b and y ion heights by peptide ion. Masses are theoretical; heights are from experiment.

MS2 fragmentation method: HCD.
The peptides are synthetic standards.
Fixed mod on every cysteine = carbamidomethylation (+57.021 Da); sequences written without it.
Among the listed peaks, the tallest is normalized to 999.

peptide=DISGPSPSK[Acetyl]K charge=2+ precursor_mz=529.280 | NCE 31
(829.441 999) [y8+] (742.409 380) [y7+] (685.388 360) [y6+] (588.335 110) [y5+] (501.303 480) [y4+] (415.224 90) [y8++] (404.250 30) [y3+] (373.172 20) [b4+] (371.708 70) [y7++] (343.198 400) [y6++]
(317.218 70) [y2+] (316.150 60) [b3+] (229.118 350) [b2+] (147.113 60) [y1+]

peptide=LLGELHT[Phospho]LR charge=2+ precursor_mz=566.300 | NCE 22
(957.481 70) [b8+] (905.424 719) [y7+] (844.396 140) [b7+] (719.360 200) [y5+] (663.382 160) [b6+] (606.276 200) [y4+] (526.324 150) [b5+] (509.758 400) [y8++] (469.217 110) [y3+] (453.216 999) [y7++]
(413.239 180) [b4+] (288.203 280) [y2+] (227.175 320) [b2+] (175.119 160) [y1+]

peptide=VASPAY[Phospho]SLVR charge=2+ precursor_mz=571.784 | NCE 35
(1043.492 50) [y9+] (972.455 170) [y8+] (885.423 400) [y7+] (788.370 420) [y6+] (717.333 260) [y5+] (486.731 70) [y8++] (474.303 90) [y4+] (443.215 999) [y7++] (394.689 30) [y6++] (387.271 20) [y3+]
(274.187 40) [y2+] (258.145 50) [b3+] (175.119 130) [y1+] (171.113 260) [b2+]

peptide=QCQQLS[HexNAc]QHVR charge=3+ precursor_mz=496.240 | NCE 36
(417.155 270) [b3+] (411.246 450) [y3+] (289.096 230) [b2+] (274.187 300) [y2+] (175.119 999) [y1+]

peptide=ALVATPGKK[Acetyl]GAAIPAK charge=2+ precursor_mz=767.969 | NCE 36
(1251.742 80) [y13+] (1180.705 80) [y12+] (1107.652 70) [b12+] (1079.657 410) [y11+] (1036.615 40) [b11+] (982.604 50) [y10+] (908.556 20) [b9+] (797.488 80) [y8+] (738.451 20) [b8+] (627.382 70) [y7+]
(626.375 10) [y13++] (590.856 50) [y12++] (540.332 280) [y11++] (499.324 20) [y5+] (483.293 90) [b10++] (456.282 50) [b5+] (428.287 80) [y4+] (355.234 140) [b4+] (315.203 999) [y3+] (284.197 440) [b3+]
(218.150 200) [y2+] (185.128 509) [b2+] (147.113 310) [y1+]

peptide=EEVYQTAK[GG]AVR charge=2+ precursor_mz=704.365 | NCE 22
(1233.611 220) [b10+] (1149.637 170) [y9+] (1134.543 70) [b9+] (1063.505 140) [b8+] (1050.569 839) [y8+] (887.506 809) [y7+] (821.368 60) [b7+] (759.447 999) [y6+] (750.330 120) [b6+] (658.399 509) [y5+]
(649.283 190) [b5+] (639.844 70) [y10++] (587.362 320) [y4+] (575.322 619) [y9++] (525.788 400) [y8++] (521.224 180) [b4+] (444.257 80) [y7++] (358.161 559) [b3+] (345.224 370) [y3+] (274.187 170) [y2+]
(259.092 509) [b2+] (175.119 410) [y1+]

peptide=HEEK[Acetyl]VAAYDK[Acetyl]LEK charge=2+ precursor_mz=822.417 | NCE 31
(1506.769 220) [y12+] (1497.722 100) [b12+] (1377.726 599) [y11+] (1368.679 120) [b11+] (1255.595 250) [b10+] (1248.683 200) [y10+] (1085.490 250) [b9+] (1078.578 420) [y9+] (979.509 749) [y8+] (970.463 140) [b8+]
(908.472 350) [y7+] (837.435 250) [y6+] (807.400 310) [b7+] (736.362 310) [b6+] (674.372 180) [y5+] (665.325 480) [b5+] (628.301 10) [b10++] (566.257 450) [b4+] (559.345 390) [y4+] (404.203 10) [b7++]
(396.151 200) [b3+] (389.239 200) [y3+] (368.685 10) [b6++] (276.155 250) [y2+] (267.109 999) [b2+] (147.113 230) [y1+]

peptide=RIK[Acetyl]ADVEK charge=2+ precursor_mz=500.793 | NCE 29
(854.473 719) [b7+] (725.430 440) [b6+] (626.362 999) [b5+] (561.288 20) [y5+] (511.335 50) [b4+] (440.298 60) [b3+] (375.224 280) [y3+] (313.685 60) [b5++] (276.155 200) [y2+] (147.113 549) [y1+]

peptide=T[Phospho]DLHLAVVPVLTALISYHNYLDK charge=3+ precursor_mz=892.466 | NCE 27
(1746.943 123) [y15+] (1437.737 222) [y12+] (1336.690 185) [y11+] (1265.652 432) [y10+] (1152.568 691) [y9+] (1133.633 222) [y20++] (1065.104 382) [y19++] (1039.484 999) [y8+] (1008.562 900) [y18++] (973.043 296) [y17++]
(952.452 345) [y7+] (929.449 444) [b8+] (923.509 173) [y16++] (873.975 727) [y15++] (789.389 345) [y6+] (775.914 123) [y13++] (719.372 197) [y12++] (668.848 111) [y11++] (652.330 148) [y5+] (633.330 395) [y10++]
(576.788 160) [y9++] (563.289 173) [b10++] (513.755 111) [b9++] (262.140 148) [y2+] (147.113 222) [y1+]

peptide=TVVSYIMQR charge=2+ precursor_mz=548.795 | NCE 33
(896.466 999) [y7+] (797.397 719) [y6+] (710.365 220) [y5+] (547.302 170) [y4+] (434.218 100) [y3+] (399.202 20) [y6++] (303.178 60) [y2+] (300.192 50) [b3+] (201.123 549) [b2+] (175.119 440) [y1+]